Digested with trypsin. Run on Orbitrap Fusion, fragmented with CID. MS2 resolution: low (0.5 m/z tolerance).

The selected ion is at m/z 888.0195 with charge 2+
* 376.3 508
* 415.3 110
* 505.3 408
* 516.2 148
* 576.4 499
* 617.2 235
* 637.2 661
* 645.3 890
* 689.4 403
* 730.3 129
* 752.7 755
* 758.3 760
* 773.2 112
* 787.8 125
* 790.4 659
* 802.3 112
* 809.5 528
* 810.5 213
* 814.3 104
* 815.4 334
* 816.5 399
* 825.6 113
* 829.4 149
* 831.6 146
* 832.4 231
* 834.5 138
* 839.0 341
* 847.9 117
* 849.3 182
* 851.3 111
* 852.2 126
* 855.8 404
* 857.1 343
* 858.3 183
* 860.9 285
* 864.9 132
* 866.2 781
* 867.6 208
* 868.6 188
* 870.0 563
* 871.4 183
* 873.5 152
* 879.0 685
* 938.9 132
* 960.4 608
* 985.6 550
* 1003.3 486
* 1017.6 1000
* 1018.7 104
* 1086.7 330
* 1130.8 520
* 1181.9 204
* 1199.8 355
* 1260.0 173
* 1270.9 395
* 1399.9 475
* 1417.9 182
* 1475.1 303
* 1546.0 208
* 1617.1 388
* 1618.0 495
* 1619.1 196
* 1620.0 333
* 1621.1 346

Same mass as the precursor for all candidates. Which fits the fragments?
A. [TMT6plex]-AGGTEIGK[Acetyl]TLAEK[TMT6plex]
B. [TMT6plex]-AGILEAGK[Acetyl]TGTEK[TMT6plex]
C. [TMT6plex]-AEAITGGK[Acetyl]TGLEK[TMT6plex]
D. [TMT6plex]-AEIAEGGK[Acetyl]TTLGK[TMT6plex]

Candidate A, [TMT6plex]-AGGTEIGK[Acetyl]TLAEK[TMT6plex].

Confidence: 99%
Peaks accounted for: 376.3 [y1], 505.3 [y2], 576.4 [y3], 689.4 [y4], 790.4 [y5], 960.4 [y6], 1017.6 [y7], 1130.8 [y8], 1260.0 [y9], 1417.9 [y11], 1475.1 [y12], 415.3 [b3], 516.2 [b4], 645.3 [b5], 758.3 [b6], 815.4 [b7], 985.6 [b8], 1086.7 [b9], 1199.8 [b10], 1270.9 [b11], 1399.9 [b12], 617.2 [a5], 879.0 [precursor-18^2+], 1018.7 [y7 isotope]